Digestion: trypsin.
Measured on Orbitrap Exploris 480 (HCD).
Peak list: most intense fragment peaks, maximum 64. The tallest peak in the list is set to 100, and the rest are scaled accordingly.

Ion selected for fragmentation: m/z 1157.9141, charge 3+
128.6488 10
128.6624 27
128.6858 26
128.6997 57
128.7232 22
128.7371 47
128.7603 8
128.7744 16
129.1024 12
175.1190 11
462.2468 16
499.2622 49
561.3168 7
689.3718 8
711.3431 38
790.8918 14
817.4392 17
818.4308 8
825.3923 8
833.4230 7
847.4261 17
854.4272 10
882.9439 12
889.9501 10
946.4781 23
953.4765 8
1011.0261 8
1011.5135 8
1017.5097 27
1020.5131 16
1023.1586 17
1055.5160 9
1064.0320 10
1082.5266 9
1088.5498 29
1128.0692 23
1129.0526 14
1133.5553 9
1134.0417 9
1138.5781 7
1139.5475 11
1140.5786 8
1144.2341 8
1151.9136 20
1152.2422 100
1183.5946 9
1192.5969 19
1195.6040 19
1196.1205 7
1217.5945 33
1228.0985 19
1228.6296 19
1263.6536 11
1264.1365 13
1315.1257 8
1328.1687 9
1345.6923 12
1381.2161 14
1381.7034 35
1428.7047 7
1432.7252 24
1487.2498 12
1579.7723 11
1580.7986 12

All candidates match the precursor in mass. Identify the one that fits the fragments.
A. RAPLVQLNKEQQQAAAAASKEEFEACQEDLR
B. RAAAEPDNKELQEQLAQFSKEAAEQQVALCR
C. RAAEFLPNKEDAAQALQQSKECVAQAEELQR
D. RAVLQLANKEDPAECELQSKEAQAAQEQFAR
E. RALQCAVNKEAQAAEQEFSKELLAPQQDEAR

Candidate B. Totals of matched b and y ions: 1 for A, 32 for B, 1 for C, 1 for D and 2 for E.

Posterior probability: 99%
Fragment ions: 175.1190 = y1; 462.2468 = y4; 561.3168 = y5; 689.3718 = y6; 817.4392 = y7; 946.4781 = y8; 1017.5097 = y9; 1088.5498 = y10; 1217.5945 = y11; 1345.6923 = y12; 1432.7252 = y13; 1579.7723 = y14; 854.4272 = y15++; 889.9501 = y16++; 1381.2161 = y24++; 1487.2498 = y26++; 499.2622 = b5; 711.3431 = b7; 825.3923 = b8; 953.4765 = b9; 1082.5266 = b10; 1195.6040 = b11; 790.8918 = b14++; 847.4261 = b15++; 882.9439 = b16++; 1020.5131 = b18++; 1064.0320 = b19++; 1128.0692 = b20++; 1192.5969 = b21++; 1228.0985 = b22++; 1263.6536 = b23++; 1328.1687 = b24++; 1011.5135 = b18-H2O++; 1055.5160 = b19-NH3++; 1183.5946 = b21-H2O++; 1151.9136 = prec-H2O+++; 1152.2422 = prec-NH3+++